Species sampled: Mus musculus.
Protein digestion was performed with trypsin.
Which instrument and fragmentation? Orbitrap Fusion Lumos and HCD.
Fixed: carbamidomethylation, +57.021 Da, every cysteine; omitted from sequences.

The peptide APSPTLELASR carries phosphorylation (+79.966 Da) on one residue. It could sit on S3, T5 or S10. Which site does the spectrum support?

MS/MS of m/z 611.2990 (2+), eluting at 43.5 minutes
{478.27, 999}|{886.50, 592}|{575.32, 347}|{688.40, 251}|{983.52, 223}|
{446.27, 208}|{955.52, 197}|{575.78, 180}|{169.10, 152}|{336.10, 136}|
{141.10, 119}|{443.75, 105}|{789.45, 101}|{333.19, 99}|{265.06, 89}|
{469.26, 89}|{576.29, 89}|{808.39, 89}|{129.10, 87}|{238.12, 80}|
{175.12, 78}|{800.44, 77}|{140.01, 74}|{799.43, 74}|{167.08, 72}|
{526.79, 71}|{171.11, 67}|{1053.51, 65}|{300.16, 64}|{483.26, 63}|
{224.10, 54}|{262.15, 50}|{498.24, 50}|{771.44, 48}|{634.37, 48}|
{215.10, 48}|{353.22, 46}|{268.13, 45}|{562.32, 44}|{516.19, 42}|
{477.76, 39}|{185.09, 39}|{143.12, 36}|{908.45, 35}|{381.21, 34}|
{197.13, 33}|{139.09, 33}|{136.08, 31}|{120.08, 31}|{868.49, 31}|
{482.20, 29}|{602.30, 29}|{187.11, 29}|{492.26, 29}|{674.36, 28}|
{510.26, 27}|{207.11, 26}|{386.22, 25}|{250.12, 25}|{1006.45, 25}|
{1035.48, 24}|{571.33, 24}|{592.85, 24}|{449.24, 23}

The modification must be on S3, not on T5, to fit b3 at 336.10, y8++ at 443.75 and y8 at 886.50. A modification at S3 accounts for y5 at 575.32, y6 at 688.40 and y8 at 886.50, whereas one at S10 does not. The modification resides on S3; written in full, APS(+79.97)PTLELASR.

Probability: 99%
Ions assigned:
141.10 a2
169.10 b2
175.12 y1
238.12 b3-H3PO4
262.15 y2
265.06 int(PS(+79.97))
333.19 y3
336.10 b3
386.22 y7-H2O++
443.75 y8++
446.27 y4
478.27 y9-H3PO4++
516.19 b5-H2O
526.79 y10-H3PO4++
575.32 y5
575.78 y10++
602.30 precursor-H2O++
688.40 y6
771.44 y7-H2O
789.45 y7
868.49 y8-H2O
886.50 y8
955.52 y9-H3PO4
1035.48 y9-H2O
1053.51 y9